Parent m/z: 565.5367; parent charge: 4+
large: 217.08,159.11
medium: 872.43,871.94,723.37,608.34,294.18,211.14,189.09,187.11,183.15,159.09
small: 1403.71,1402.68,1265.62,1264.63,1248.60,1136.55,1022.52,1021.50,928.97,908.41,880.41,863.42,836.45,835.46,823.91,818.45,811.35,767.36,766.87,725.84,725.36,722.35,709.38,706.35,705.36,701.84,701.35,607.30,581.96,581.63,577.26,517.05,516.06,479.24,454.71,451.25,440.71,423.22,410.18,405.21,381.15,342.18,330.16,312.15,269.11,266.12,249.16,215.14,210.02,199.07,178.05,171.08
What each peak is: 294.18 y2 +FK; 423.22 y3 +E; 608.34 y5 +GK; 723.37 y6 +N[Deamidated]; 836.45 y7 +L; 1022.52 y8 +W; 1265.62 y10 +QD; 1402.68 y11 +H; 701.84 y11++; 767.36 y12++ +M; 823.91 y13++ +I; 872.43 y14++ +P; 581.96 y14+++; 928.97 y15++ +L; 187.11 b2 +SV; 405.21 y3-H2O; 705.36 y6-H2O; 706.35 y6-NH3; 818.45 y7-H2O; 1248.60 y10-NH3; 863.42 y14-H2O++; 159.11 a2; 183.15 internal LP-CO; 189.09 internal SE-CO; 199.07 internal SE-H2O; 211.14 internal LP; 217.08 internal SE; 266.12 internal HQ; 269.11 internal MH; 312.15 internal SEL-H2O; 330.16 internal SEL; 342.18 internal PIM; 381.15 internal HQD; 479.24 internal PIMH; 607.30 internal PIMHQ; 159.09 Imm-W
Candidate: SVSELPIMHQDWLN[Deamidated]GKEFK
Confidence: very likely
Not ruled out: none close
Chemical formula: C102H155N25O31S; Calculated monoisotopic mass: 2258.1042 Da; Mass error: +6.0 ppm; Share of listed intensity explained: 82%; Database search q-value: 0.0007; Observed mass: 2258.118 Da; Residues the ladder does not order: S1-V2, S3-E4, Q10-D11, G15-K16, F18-K19

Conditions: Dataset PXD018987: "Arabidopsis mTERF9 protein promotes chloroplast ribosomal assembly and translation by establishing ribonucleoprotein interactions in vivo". The analysed material came from Arabidopsis thaliana. The protein sample was treated with trypsin for digestion. Mass spectrometer: Q Exactive.